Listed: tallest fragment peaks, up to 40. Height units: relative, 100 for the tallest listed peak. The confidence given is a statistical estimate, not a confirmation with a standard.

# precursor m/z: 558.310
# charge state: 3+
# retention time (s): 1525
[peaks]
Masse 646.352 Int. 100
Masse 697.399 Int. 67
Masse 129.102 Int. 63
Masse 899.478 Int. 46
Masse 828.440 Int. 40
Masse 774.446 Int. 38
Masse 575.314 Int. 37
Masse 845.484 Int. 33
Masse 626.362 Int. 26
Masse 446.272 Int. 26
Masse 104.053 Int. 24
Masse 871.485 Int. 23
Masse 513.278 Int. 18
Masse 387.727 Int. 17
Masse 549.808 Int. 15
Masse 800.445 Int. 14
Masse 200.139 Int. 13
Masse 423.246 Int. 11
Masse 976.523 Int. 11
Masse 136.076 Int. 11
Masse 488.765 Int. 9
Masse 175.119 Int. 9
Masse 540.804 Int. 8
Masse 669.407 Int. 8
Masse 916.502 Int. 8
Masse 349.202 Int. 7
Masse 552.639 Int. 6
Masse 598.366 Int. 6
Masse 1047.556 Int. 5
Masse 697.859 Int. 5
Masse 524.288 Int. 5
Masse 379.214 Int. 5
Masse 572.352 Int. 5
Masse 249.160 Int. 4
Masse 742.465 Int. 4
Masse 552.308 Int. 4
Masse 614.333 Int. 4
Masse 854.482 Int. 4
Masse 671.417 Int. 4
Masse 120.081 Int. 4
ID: ARDVALAMAKAEGLTR (99%)
Share of listed intensity explained: 85%; Source protein: Ketol-acid reductoisomerase (NADP(+)) (ilvC, B2URB8); Residues: 159-174; Organism: Akkermansia muciniphila; Precursor neutral mass: 1671.908 Da
Explained peaks: 646.35 (y6), 697.40 (b7), 899.48 (b9), 828.44 (b8), 774.45 (y7), 575.31 (y5), 845.48 (y8), 626.36 (b6), 446.27 (y4), 104.05 (Imm-M), 871.49 (a9), 513.28 (b5), 387.73 (y7++), 549.81 (b11++), 800.45 (a8), 200.14 (int(AK)), 423.25 (y8++), 976.52 (y9), 488.77 (y9++), 175.12 (y1), 540.80 (b11-H2O++), 669.41 (a7), 349.20 (b7++), 552.64 (precursor-NH3+++), 598.37 (a6), 1047.56 (y10), 524.29 (y10++), 379.21 (y7-NH3++), 552.31 (precursor-H2O+++), 614.33 (b12++)

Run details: The sample comes from Akkermansia muciniphila ATCC BAA-835. Conditions of this sample: strain: MucT (ATCC BAA-835); material: cells; medium: basal medium; treatment: vehicle control; time: 12 h. Protein digestion was performed with trypsin. Acquired on Orbitrap Exploris 480 with HCD.